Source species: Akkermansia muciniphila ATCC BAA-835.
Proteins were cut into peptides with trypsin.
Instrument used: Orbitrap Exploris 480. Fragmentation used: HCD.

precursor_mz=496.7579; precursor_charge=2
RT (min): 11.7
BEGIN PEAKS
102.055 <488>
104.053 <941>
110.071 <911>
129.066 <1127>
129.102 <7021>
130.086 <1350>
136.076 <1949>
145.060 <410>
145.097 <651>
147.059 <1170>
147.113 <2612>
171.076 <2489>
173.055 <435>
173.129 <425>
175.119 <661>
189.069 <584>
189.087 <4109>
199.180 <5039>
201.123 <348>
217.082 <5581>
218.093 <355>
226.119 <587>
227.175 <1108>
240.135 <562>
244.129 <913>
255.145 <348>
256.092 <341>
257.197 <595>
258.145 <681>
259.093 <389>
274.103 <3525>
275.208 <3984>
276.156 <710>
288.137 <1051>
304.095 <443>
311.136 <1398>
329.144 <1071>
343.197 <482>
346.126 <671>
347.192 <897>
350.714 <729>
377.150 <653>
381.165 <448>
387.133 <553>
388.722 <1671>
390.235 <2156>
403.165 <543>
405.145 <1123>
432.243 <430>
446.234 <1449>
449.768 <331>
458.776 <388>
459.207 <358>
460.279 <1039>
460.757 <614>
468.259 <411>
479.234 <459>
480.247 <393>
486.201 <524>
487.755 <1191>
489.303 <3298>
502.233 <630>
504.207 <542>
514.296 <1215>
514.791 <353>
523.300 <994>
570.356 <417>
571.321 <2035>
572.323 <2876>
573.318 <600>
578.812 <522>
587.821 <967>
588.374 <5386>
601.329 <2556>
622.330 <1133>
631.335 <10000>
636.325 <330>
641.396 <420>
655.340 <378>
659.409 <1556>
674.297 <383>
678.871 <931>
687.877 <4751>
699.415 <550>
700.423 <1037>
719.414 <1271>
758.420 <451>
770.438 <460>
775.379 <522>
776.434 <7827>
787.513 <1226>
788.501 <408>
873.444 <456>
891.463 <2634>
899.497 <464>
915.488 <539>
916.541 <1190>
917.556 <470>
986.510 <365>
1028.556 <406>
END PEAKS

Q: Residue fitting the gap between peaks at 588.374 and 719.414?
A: The residue matching the gap of 131.040 is methionine (M), residue mass 131.040.

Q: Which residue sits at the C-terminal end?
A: Lysine, symbol K.

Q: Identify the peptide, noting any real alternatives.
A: TDGMVVDKK [confident]

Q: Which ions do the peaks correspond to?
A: 104.05 is immonium M, 129.10 is y1-H2O, 130.09 is y1-NH3, 147.11 is y1, 189.09 is a2, 217.08 is b2, 256.09 is b3-H2O, 257.20 is y2-H2O, 274.10 is b3, 275.21 is y2, 288.14 is internal GMV, 304.10 is internal DGM, 343.20 is internal VDK, 377.15 is a4, 387.13 is b4-H2O, 388.72 is y7++, 390.24 is y3, 403.17 is internal DGMV, 405.15 is b4, 446.23 is y8++, 486.20 is b5-H2O, 487.76 is precursor-H2O++, 489.30 is y4, 504.21 is b5, 570.36 is y5-H2O, 588.37 is y5, 719.41 is y6, 758.42 is y7-H2O, 776.43 is y7, 873.44 is y8-H2O, 891.46 is y8